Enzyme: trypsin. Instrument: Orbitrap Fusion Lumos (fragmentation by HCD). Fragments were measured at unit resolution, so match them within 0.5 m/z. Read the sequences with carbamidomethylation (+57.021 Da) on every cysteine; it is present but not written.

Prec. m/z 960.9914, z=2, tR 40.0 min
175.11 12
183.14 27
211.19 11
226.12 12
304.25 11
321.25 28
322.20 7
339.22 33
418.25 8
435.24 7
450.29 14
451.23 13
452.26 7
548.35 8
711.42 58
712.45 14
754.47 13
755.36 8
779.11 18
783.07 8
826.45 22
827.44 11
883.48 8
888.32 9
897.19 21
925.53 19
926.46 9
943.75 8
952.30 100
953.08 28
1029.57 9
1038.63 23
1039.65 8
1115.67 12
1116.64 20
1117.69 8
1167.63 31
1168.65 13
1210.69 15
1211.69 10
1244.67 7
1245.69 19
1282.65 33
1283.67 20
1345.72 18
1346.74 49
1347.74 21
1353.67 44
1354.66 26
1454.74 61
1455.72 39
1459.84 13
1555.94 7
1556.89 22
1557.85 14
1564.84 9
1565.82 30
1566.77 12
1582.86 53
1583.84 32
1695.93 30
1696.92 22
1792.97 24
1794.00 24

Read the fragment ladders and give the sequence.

The 2+ precursor ion, m/z 960.9914, has neutral mass 1919.968 Da.

y ions read from the C-terminal end; the starting point is water plus a proton (19.018):
y1 175.11: +156.09 = R
y2 304.25: +129.14 = E
y3 435.24: +130.99 = M
y4 548.35: +113.11 = L/I
y5 711.42: +163.07 = Y
y6 826.45: +115.03 = D
y7 925.53: +99.08 = V
y8 1038.63: +113.10 = L/I
y9 1167.63: +129.00 = E
y10 1282.65: +115.02 = D
y11 1353.67: +71.02 = A
y12 1454.74: +101.07 = T
y13 1582.86: +128.12 = K/Q
y14 1695.93: +113.07 = L/I
y15 1792.97: +97.04 = P
The gap from the last y ion to the whole peptide (MH+) is 128.01, which corresponds to K/Q

Stepping through the b ions from the N-terminus, beginning from a proton (1.007):
b2 226.12: +225.11 = perhaps K/Q + P (order unknown)
b3 339.22: +113.10 = L/I
b? 754.47: +415.25 = an unassigned stretch
b? 883.48: +129.01 = E
b? 1210.69: +327.21 = an unassigned stretch

matched_peptide = KPIQTADEIVDYLMER; calculated_mass = 1919.966 Da. The steps do not tell L from I or K from Q, so the letters chosen there are not shown by the ladders.

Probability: 99%
Peak assignments:
175.11 y1
226.12 b2
304.25 y2
321.25 b3-H2O
339.22 b3
418.25 y3-NH3
435.24 y3
450.29 b4-NH3
548.35 y4
711.42 y5
712.45 y5 iso1
754.47 b7
755.36 b7 iso1
783.07 y13-H2O++
826.45 y6
827.44 y6 iso1
883.48 b8
897.19 y15++
925.53 y7
926.46 y7 iso1
952.30 p-H2O++
1038.63 y8
1039.65 y8 iso1
1167.63 y9
1168.65 y9 iso1
1210.69 b11
1211.69 b11 iso1
1282.65 y10
1283.67 y10 iso1
1345.72 a12
1353.67 y11
1354.66 y11 iso1
1454.74 y12
1455.72 y12 iso1
1564.84 y13-H2O
1565.82 y13-NH3
1566.77 y13-NH3 iso1
1582.86 y13
1583.84 y13 iso1
1695.93 y14
1696.92 y14 iso1
1792.97 y15
1794.00 y15 iso1